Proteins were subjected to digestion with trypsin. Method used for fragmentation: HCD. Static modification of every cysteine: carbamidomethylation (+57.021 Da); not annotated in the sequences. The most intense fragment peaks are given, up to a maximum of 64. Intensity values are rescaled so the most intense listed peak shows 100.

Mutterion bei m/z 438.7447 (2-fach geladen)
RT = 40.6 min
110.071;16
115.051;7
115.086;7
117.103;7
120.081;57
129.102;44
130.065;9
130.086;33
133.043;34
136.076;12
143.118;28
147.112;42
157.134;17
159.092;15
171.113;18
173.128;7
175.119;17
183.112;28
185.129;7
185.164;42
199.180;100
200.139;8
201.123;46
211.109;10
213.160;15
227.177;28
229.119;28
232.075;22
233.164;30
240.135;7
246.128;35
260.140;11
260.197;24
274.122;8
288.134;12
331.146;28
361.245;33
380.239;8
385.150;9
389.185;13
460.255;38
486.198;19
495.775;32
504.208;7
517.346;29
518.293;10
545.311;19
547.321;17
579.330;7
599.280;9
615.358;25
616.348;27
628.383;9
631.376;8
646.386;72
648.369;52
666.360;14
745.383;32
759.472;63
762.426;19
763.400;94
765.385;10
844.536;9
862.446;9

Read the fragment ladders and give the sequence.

Charge 2+ and m/z 438.7447 put the neutral mass of the precursor at 875.475 Da.

For the y series, read from the C-terminus and start from water plus a proton (19.018):
y1 147.112: +128.094 = K
y2 260.197: +113.085 = L/I
y3 361.245: +101.048 = T
y4 547.321: +186.076 = W
y5 648.369: +101.048 = T
y6 763.400: +115.031 = D
What is left from the last y ion to MH+: 113.08 = L/I

Match = LDTWTLK, mass (calc.) = 875.475 Da. The mass differences alone cannot distinguish L from I.

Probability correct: 0.99
Fragment assignments: y6 763.400, y5 648.369, a2 201.123, y1-H2O 129.102, y1 147.112, y1-NH3 130.086, y3 361.245, y6-H2O 745.383, b2 229.119, y2 260.197, y4 547.321, Imm-W 159.092, TWT internal 389.185, b2-H2O 211.109, b5-H2O 599.280, DTWT internal 504.208